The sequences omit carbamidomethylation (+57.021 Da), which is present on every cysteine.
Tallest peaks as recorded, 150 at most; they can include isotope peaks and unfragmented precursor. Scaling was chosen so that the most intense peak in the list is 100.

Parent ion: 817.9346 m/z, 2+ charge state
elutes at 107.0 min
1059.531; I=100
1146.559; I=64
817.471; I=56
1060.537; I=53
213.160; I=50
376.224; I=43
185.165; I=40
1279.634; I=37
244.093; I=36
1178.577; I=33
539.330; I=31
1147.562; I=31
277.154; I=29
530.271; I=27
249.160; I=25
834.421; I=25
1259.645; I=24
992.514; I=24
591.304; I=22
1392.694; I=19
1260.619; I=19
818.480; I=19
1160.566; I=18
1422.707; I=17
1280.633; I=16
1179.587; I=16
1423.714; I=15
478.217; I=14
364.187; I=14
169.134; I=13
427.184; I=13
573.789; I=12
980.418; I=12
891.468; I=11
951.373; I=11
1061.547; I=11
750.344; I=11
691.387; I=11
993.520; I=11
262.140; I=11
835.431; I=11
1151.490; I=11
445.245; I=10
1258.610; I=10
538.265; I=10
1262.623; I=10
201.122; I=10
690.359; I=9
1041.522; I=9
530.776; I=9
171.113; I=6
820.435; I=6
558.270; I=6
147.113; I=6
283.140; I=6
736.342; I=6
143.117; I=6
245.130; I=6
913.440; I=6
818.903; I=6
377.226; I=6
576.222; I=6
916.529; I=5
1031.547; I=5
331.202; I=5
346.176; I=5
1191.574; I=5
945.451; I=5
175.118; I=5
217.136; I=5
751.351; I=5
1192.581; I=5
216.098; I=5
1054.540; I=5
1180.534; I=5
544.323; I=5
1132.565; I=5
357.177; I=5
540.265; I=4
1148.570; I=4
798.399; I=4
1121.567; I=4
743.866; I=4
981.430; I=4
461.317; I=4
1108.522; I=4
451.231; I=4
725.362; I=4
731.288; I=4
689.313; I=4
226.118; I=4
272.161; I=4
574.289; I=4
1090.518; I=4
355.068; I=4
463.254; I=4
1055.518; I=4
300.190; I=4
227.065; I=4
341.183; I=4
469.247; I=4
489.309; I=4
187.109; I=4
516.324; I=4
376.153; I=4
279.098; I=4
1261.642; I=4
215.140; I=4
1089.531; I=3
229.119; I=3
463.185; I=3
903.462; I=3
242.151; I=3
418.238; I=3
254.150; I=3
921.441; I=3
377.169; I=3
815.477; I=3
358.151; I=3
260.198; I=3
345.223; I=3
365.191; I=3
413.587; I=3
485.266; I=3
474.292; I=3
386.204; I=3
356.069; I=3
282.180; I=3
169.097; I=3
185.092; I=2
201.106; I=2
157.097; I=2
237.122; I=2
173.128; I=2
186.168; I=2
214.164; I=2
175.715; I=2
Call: VIYLSPQGSVLTDDK
Estimated confidence: 99%
Modified residues: none
Molecular formula: C73H119N17O25
Calculated mass: 1633.8563 Da
Bonds covered: 11 of 14
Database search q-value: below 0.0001
Protein: tRNA (guanine-N(1)-)-methyltransferase (trmD, Q6ML97)
Protein positions: 82-96
Organism: Bdellovibrio bacteriovorus
Observed mass: 1633.855 Da
Ions assigned:
mz,ion
1059.53,y10+
1146.56,y11+
1060.54,y10+ isotope
213.16,b2+
376.22,b3+
185.17,a2+
1147.56,y11+ isotope
277.15,int. IY
530.27,y10++
249.16,int. IY-CO
834.42,y8+
1259.65,y12+
591.30,y5+
1422.71,y13+
1423.71,y13+ isotope
478.22,y4+
364.19,int. YLS
573.79,y11++
1061.55,y10+ 2nd isotope
262.14,y2+
835.43,y8+ isotope
201.12,int. LS
690.36,y6+
1041.52,y10-H2O+
530.78,y10++ isotope
147.11,y1+
283.14,int. PQG
377.23,b3+ isotope
346.18,int. YLS-H2O
945.45,y9-NH3+
1148.57,y11+ 2nd isotope
226.12,int. PQ
574.29,y11++ isotope
300.19,int. SVL
489.31,b4+
187.11,int. SV
215.14,int. LT
377.17,y3+
365.19,int. YLS isotope
282.18,int. SVL-H2O
169.10,int. SV-H2O
185.09,int. SP
157.10,int. SP-CO
173.13,int. LS-CO
186.17,a2+ isotope
214.16,b2+ isotope

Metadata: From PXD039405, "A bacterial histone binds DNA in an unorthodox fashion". Conditions of this sample: organism: Bdellovibrio bacteriovorus; material: cells; extract: whole cell extract; method: Q Exactive, HCD, 120 min gradient. Proteins were subjected to digestion with trypsin. Fragmentation was carried out by HCD.